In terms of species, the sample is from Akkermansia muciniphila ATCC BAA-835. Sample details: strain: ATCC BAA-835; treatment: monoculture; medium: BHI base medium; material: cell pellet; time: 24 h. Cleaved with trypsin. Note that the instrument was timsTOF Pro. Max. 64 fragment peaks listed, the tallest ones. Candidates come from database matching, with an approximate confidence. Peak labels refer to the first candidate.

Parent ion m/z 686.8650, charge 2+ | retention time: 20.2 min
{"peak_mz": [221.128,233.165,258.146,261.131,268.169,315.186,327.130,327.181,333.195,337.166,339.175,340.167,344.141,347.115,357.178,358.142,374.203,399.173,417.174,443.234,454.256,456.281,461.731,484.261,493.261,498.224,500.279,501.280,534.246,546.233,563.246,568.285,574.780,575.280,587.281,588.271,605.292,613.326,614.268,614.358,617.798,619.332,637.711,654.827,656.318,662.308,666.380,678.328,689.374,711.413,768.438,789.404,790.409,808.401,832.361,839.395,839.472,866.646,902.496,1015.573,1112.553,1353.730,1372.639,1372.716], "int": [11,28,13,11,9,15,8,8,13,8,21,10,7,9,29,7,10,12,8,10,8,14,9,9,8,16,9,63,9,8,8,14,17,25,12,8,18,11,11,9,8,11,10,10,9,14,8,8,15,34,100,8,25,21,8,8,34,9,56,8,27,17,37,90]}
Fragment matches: 768.438 -> y7 | 1372.716 -> precursor | 501.280 -> y4 | 839.472 -> y8 | 711.413 -> y6 | 233.165 -> a2 | 1112.553 -> y11 | 605.292 -> b6 | 662.308 -> b7 | 333.195 -> y2 | 587.281 -> b6-H2O | 613.326 -> y12++ | 484.261 -> y4-NH3 | 614.358 -> y5 | 534.246 -> b5
Peptide matches:
1. FLGSEAGPLPAWK | almost certain, 99%
Chemical formula: C66H97N15O17; Calculated monoisotopic mass: 1371.7187 Da; Mass error: -2.4 ppm; Share of listed intensity explained: 43%; Bonds covered: 8 of 12; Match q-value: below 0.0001; Observed mass: 1371.715 Da; Order not shown by the fragments: G3-E5, P10-A11, W12-K13